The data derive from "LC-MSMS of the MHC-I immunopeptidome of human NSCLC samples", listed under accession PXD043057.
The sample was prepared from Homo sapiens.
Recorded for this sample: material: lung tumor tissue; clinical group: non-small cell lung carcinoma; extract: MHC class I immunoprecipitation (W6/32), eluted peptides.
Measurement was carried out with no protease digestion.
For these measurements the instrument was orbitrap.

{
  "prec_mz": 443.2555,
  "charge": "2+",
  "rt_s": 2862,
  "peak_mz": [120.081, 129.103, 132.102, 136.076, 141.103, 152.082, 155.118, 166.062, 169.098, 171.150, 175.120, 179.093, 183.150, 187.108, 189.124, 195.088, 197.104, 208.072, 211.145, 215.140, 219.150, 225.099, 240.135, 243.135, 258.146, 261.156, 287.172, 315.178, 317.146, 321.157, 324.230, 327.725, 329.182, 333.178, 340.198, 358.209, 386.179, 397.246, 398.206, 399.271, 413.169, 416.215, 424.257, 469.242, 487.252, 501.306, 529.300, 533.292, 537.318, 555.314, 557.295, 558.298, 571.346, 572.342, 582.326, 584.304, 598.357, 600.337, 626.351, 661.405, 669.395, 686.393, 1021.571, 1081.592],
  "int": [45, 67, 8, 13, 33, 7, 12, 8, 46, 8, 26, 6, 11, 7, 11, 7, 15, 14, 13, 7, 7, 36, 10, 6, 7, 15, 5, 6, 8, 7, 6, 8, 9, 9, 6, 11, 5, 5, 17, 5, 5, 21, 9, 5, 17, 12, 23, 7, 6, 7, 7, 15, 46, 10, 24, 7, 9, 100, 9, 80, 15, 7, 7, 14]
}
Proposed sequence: KEVTAAPAV
Conf.: 0.85
Close rivals: something else (confidence 0.15)
Share of listed intensity explained: 20%
Organism: Homo sapiens
What each peak is:
189.12: y2
240.14: b2-H2O
258.15: b2
340.20: b7-H2O^2+
501.31: a5
529.30: b5
572.34: a6
582.33: b6-H2O
600.34: b6